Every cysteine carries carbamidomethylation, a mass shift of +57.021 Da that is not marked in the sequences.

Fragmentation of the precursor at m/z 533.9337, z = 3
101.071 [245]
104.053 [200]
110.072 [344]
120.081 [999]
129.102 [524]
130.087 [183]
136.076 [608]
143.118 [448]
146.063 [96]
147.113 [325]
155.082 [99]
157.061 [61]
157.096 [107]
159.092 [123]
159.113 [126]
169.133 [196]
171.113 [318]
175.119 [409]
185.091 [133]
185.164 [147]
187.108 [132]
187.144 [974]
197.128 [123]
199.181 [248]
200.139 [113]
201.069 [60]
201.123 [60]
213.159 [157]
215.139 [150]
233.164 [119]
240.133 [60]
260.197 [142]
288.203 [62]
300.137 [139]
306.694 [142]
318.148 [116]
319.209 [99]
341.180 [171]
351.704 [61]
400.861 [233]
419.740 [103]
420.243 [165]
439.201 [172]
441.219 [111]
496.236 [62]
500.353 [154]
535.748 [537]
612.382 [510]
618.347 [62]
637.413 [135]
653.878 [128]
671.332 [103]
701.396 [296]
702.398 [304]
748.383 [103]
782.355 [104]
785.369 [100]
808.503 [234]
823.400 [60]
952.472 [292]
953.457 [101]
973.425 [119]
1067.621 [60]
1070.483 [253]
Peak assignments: {"175.119": "y1", "441.219": "y3", "671.332": "y5", "785.369": "y6", "973.425": "y8", "1070.483": "y9", "535.748": "y9²⁺", "318.148": "b3", "201.069": "b2-H2O", "300.137": "b3-H2O", "104.053": "Imm-M", "110.072": "Imm-H"}
Ranking:
- MSVIVPGMNMVHER, 0.99
Molecular formula: C67H114N20O19S3; Monoisotopic mass: 1598.7731 Da; Matched intensity: 19%; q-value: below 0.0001; Observed mass: 1598.779 Da; Residues the ladder does not order: M1-V3, I4-V5, G7-M8, M10-V11, H12-E13

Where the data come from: Material from Homo sapiens was analysed. Experimental condition: material: tumor tissue; clinical group: adamantinomatous craniopharyngioma. The peptides result from digestion with trypsin. The spectra come from Q Exactive Plus, and fragmentation was by HCD.